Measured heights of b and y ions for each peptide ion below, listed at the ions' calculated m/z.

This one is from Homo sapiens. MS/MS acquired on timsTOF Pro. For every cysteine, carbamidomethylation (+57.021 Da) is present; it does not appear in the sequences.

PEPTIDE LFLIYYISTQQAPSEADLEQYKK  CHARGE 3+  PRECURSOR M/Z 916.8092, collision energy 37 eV
• 261.1598=72 b2
• 275.2078=94 y2
• 348.1898=48 y5++
• 374.2438=46 b3
• 487.3279=43 b4
• 566.3297=45 y4
• 650.3912=69 b5
• 654.3275=39 y11++
• 689.8461=88 y12++
• 813.4545=50 b6
• 868.4285=57 y15++
• 911.9445=94 y16++
• 926.5386=24 b7
• 968.4866=78 y17++
• 1050.0182=100 y18++
• 1131.5499=95 y19++
• 1188.0919=46 y20++
• 1244.6339=83 y21++
• 1307.6478=60 y11

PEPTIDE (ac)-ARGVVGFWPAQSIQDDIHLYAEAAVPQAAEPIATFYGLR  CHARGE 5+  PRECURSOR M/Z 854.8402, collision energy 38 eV
• 649.8356=77 b12++
• 654.8510=79 y12++
• 767.4066=83 y14++
• 770.4070=82 b14++
• 915.4835=24 b8
• 1012.5363=64 b9
• 1067.0475=100 b19++
• 1308.6947=37 y12

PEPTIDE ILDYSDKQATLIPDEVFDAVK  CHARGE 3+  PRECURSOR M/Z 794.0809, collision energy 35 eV
• 510.2558=56 y9++
• 566.7979=63 y10++
• 568.2852=62 b10++
• 579.3137=72 y5
• 624.8271=54 b11++
• 707.3246=41 b6
• 835.4196=32 b7
• 901.4645=32 b16++
• 922.4517=27 y8
• 963.4782=5 b8
• 1019.5044=100 y9
• 1020.0202=41 y18++
• 1034.5153=33 b9
• 1077.5337=45 y19++
• 1117.5649=25 b20++
• 1132.5885=28 y10
• 1135.5630=33 b10
• 1245.6725=18 y11
• 1361.7311=27 b12

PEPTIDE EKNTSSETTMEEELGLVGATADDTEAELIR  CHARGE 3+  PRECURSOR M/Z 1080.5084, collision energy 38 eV
• 401.2871=73 y3
• 730.8650=100 y14++
• 748.8065=81 b13++
• 815.9178=88 y16++
• 833.8593=83 b15++
• 877.3898=49 b8
• 890.4013=88 b16++
• 939.9355=63 b17++
• 946.4840=53 y8
• 968.4462=75 b18++
• 1003.9648=43 b19++
• 1061.5110=8 y9
• 1147.5206=74 b22++
• 1232.5916=31 y23++
• 1233.5957=63 y11
• 1361.6543=77 y13
• 1367.5631=34 b12

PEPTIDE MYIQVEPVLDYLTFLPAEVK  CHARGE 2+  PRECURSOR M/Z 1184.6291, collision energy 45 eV
• 295.1111=100 b2
• 543.3137=53 y5
• 635.3221=61 b5
• 656.3978=82 y6
• 764.3647=83 b6
• 960.4859=20 b8

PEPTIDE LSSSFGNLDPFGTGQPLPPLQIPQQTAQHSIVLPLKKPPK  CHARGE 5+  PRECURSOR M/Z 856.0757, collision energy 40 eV
• 341.2183=46 y3
• 404.2762=100 y7++
• 522.2559=54 b5
• 579.2773=41 b6
• 778.4878=60 y14++
• 807.5451=46 y7
• 829.0116=57 y15++
• 921.4312=89 b9
• 957.0702=61 y17++
• 1005.5966=34 y18++
• 1018.4840=66 b10
• 1062.1385=89 y19++
• 1126.1678=54 y20++
• 1279.7627=57 y23++

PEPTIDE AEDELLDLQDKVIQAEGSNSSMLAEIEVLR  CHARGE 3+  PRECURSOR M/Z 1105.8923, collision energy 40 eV
• 316.1139=92 b3
• 445.1565=62 b4
• 516.3140=70 y4
• 629.3981=83 y5
• 671.3246=77 b6
• 741.8879=71 b13++
• 758.4407=80 y6
• 786.3516=60 b7
• 805.9172=99 b14++
• 829.4778=87 y7
• 899.4357=26 b8
• 917.4542=87 y17++
• 977.9838=100 b18++
• 1027.4943=77 b9
• 1035.0052=69 b19++
• 1073.6023=84 y9
• 1078.5214=42 b20++
• 1122.0374=96 b21++
• 1160.6344=52 y10
• 1247.6664=72 y11

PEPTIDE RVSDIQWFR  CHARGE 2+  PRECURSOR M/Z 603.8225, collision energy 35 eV
• 322.1874=29 y2
• 458.2358=100 b4
• 508.2667=74 y3
• 571.3198=33 b5
• 699.3784=54 b6
• 749.4093=44 y5
• 864.4363=50 y6
• 885.4577=54 b7
• 951.4683=56 y7
• 1032.5261=10 b8

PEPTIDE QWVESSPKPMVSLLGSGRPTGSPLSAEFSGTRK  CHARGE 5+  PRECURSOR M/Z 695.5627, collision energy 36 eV
• 147.1128=9 y1
• 315.1452=49 b2
• 348.1954=100 y6++
• 448.2352=91 y8++
• 461.2831=49 y4
• 491.7513=84 y9++
• 548.3151=79 y5
• 640.3357=92 y12++
• 678.8345=68 b12++
• 695.3835=83 y6
• 717.3203=29 b6
• 735.3765=82 b13++
• 824.4261=73 y7
• 874.4579=98 y17++
• 895.4632=32 y8
• 917.9739=79 y18++
• 946.4847=70 y19++
• 982.4952=26 y9
• 1003.0267=40 y20++
• 1059.5687=71 y21++
• 1095.5793=32 y10
• 1103.0847=100 y22++
• 1192.6321=34 y11

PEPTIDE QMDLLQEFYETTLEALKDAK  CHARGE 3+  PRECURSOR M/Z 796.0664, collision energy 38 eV
• 260.1064=82 b2
• 375.1333=37 b3
• 461.2718=23 y4
• 488.2173=36 b4
• 545.3112=66 y10++
• 574.3559=33 y5
• 601.3014=39 b5
• 645.3930=45 y6
• 691.3641=41 y12++
• 729.3600=30 b6
• 764.8983=78 y13++
• 774.4356=86 y7
• 829.4196=56 y14++
• 858.4026=49 b7
• 887.5197=62 y8
• 893.4489=100 y15++
• 949.9909=51 y16++
• 988.5673=33 y9
• 1005.4710=21 b8
• 1064.0464=63 y18++
• 1089.6150=22 y10
• 1218.6576=12 y11
• 1381.7209=28 y12
• 1528.7893=29 y13

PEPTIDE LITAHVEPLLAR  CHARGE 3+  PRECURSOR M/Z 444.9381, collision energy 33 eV
• 227.1754=82 b2
• 246.1561=72 y2
• 359.2401=24 y3
• 472.3242=48 y4
• 536.3191=57 b5
• 569.3770=84 y5
• 635.3875=51 b6
• 698.4196=100 y6
• 797.4880=76 y7
• 934.5469=34 y8
• 1005.5840=18 y9

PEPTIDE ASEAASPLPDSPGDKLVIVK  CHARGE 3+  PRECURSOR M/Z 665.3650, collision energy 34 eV
• 288.1190=52 b3
• 359.1561=57 b4
• 430.1932=59 b5
• 528.3266=56 y10++
• 585.8401=61 y11++
• 634.3665=100 y12++
• 690.9085=38 y13++
• 699.5127=39 y6
• 727.3621=21 b8
• 739.4349=38 y14++
• 782.9509=77 y15++
• 818.4694=54 y16++
• 853.9880=38 y17++
• 968.6139=35 y9
• 1055.6459=35 y10
• 1267.7256=49 y12

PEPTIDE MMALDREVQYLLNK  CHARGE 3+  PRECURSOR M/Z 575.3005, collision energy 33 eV
• 261.1557=100 y2
• 263.0883=50 b2
• 374.2398=70 y3
• 487.3239=70 y4
• 650.3872=45 y5
• 718.3375=59 b6
• 731.4066=70 y12++
• 778.4457=58 y6
• 796.9269=93 y13++
• 946.4485=54 b8
• 1006.5568=22 y8